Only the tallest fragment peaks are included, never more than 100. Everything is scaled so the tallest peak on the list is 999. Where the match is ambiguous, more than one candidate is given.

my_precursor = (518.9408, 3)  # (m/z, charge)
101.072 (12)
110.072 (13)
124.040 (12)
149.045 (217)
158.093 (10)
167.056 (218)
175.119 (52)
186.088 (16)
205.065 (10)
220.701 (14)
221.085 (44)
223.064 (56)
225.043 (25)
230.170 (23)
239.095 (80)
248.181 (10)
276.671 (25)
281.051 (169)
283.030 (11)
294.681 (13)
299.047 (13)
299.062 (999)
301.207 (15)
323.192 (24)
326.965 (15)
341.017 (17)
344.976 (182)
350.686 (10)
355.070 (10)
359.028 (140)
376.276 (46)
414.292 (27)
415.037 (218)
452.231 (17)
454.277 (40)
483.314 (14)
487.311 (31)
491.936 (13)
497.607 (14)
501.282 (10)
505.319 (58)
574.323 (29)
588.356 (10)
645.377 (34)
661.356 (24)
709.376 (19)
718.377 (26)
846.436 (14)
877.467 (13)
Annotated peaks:
- y1 +K(tmt), 376.276
- y2 +E, 505.319
- y4 +GM(ox), 709.376
- b1 +(tmt)-A, 301.207
- b2 +I, 414.292
- b3 +C(cam), 574.323
- b4 +S, 661.356
- b5 +G, 718.377
- b6 +Q, 846.436
- y2-H2O, 487.311
- y3-CH4SO, 588.356
- y4-CH4SO, 645.377
- precursor-CH4SO+++, 497.607
- imm(Q), 101.072
- tag ion, 230.170
Possible sequences:
1. (tmt)-AIC(cam)SGQGM(ox)EK(tmt)	fairly high
Chemical formula: C58[13C]8H113N15[15N]2O21S2
Calculated mass: 1553.7947 Da
Mass error: +3.7 ppm
Bonds covered: 8 of 9
Protein's organism: Oceanidesulfovibrio marinus
Order taken from the database: G7-M8

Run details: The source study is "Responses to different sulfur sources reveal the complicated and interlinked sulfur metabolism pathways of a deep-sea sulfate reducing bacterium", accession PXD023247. Biological source: Oceanidesulfovibrio marinus. Conditions of this sample: run type: fraction series; strain: CS1; material: cells. The protease used was trypsin. Fragmentation was carried out by HCD, with Q Exactive Plus as the instrument.